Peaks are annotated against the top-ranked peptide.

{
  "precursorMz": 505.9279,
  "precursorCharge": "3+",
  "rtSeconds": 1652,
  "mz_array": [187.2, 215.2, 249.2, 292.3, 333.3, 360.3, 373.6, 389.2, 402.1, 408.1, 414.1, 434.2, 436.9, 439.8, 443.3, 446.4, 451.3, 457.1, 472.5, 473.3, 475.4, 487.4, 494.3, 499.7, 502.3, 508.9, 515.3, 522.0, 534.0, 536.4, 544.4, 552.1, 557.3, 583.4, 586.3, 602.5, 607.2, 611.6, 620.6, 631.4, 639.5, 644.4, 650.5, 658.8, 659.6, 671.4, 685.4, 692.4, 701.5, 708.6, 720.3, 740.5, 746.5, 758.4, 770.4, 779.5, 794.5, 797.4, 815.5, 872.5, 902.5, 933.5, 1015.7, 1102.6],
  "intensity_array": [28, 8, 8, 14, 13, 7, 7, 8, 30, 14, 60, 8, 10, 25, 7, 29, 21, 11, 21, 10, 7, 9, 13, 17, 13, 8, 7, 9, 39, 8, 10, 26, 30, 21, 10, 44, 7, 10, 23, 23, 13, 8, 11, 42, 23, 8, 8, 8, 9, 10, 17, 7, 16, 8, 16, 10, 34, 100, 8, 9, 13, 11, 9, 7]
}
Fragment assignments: {"414.1": "b3 or y11+++", "446.4": "y4", "552.1": "y10++", "620.6": "y11++", "583.4": "y5", "770.4": "b7", "746.5": "y6", "292.3": "y5++", "902.5": "y8", "333.3": "y3", "933.5": "b8", "586.3": "a5", "611.6": "y11-H2O++", "1015.7": "y9", "249.2": "a2", "373.6": "y6++", "1102.6": "y10"}
Proposed sequence: FEHSLGVYHLASR
Confidence in the match: 0.99
Modifications: none
Chemical formula: C69H102N20O19
Error: -0.8 ppm
Cleavages seen: 8 of 12
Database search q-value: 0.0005
Stretches of unproven order: F1-E2, G6-V7, A11-R13

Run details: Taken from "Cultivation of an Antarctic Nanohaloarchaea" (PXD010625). The study cultivates the Antarctic nanohaloarchaeon Candidatus Nanohaloarchaeum antarcticus and shows it depends on the haloarchaeal host Halorubrum lacusprofundi. Proteomics of an enrichment co-culture rich in the nanohaloarchaeon assessed its metabolic pathways and the very large SPEARE protein. Protein from one culture was separated by gel electrophoresis into molecular-weight slices, and each slice was analysed. Cell pellet bead-beaten in RIPA buffer; proteins separated on 3-8% Tris-acetate gel, silver-stained, sliced by size range, reduced, alkylated, trypsin-digested in gel; nanoLC-MS/MS on Orbitrap Fusion Lumos. Sample details: run type: fraction series; organism: Candidatus Nanohaloarchaeum antarcticus with Halorubrum lacusprofundi (enrichment co-culture); material: cells (whole cell protein extract); extract: SDS-PAGE gel slice, in-gel trypsin digest; fraction: gel slice 52-95 kDa. The protease here was trypsin. MS instrument: Orbitrap Fusion Lumos. Low-resolution MS/MS; allow 0.5 m/z on fragment masses.